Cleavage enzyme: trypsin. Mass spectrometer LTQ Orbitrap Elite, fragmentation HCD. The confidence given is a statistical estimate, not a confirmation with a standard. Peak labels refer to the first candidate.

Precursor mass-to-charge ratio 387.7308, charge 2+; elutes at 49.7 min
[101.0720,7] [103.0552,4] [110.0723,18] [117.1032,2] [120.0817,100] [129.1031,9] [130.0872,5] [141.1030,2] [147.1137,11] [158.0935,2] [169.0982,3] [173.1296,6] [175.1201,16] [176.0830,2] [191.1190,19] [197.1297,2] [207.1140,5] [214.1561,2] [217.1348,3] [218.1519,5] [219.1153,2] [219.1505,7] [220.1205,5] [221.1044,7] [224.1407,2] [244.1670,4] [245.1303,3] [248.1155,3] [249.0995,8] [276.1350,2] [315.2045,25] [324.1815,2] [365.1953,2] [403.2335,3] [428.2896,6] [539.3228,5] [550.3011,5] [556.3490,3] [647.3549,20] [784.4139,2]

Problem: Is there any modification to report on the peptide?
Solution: Nope.

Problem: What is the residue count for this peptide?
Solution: 7 amino acid residues.

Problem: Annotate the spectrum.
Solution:
mz,ion
147.1137,y1+
218.1519,y2+
315.2045,y3+
428.2896,y4+
556.3490,y5+
219.1153,b2+
129.1031,y1-H2O+
130.0872,y1-NH3+
539.3228,y5-NH3+
191.1190,a2+
141.1030,int PA-CO
169.0982,int PA
276.1350,int FQ
101.0720,imm. Q
120.0817,imm. F

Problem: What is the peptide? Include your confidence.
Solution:
#1 AFQLPAK - firm

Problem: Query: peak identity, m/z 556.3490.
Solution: Assignment for m/z 556.3490: y5+, i.e. the last 5 residues (QLPAK), charge 1+.